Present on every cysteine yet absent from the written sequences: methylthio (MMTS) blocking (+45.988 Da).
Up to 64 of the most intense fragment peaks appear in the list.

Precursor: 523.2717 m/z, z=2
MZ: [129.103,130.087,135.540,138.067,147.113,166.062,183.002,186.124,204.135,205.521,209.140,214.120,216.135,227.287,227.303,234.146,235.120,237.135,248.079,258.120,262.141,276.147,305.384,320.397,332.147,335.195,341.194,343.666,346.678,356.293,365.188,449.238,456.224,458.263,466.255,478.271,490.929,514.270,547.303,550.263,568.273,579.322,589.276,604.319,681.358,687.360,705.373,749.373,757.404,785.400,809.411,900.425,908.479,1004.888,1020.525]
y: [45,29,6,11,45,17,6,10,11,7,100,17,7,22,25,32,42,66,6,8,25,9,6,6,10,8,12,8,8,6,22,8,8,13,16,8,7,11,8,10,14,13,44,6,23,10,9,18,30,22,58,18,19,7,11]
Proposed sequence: HVTETLMSK (0.99)
Chemical formula: C44H76N12O15S
Error: +1.4 ppm
Share of listed intensity explained: 50%
Bond coverage: 7 of 8
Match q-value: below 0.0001
Precursor neutral mass: 1044.529 Da
Residues the ladder does not order: T3-E4
Explained peaks:
m/z 129.103: y1-H2O
m/z 130.087: y1-NH3
m/z 147.113: y1
m/z 209.140: a2
m/z 216.135: y2-H2O
m/z 234.146: y2
m/z 237.135: b2
m/z 332.147: internal TET
m/z 365.188: y3
m/z 478.271: y4
m/z 514.270: p-H2O++
m/z 550.263: b5-H2O
m/z 568.273: b5
m/z 579.322: y5
m/z 681.358: b6
m/z 809.411: y7
m/z 908.479: y8

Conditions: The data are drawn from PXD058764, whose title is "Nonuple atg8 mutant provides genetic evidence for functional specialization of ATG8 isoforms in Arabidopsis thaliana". Derived from Arabidopsis thaliana. Sample conditions: strain: Col-0; material: seedlings, 7-day-old; extract: streptavidin pull-down of biotinylated proteins, on-bead trypsin digest. Peptides were generated by digestion with trypsin. The fragmentation method was HCD, and the measurements were made on Orbitrap Exploris 480.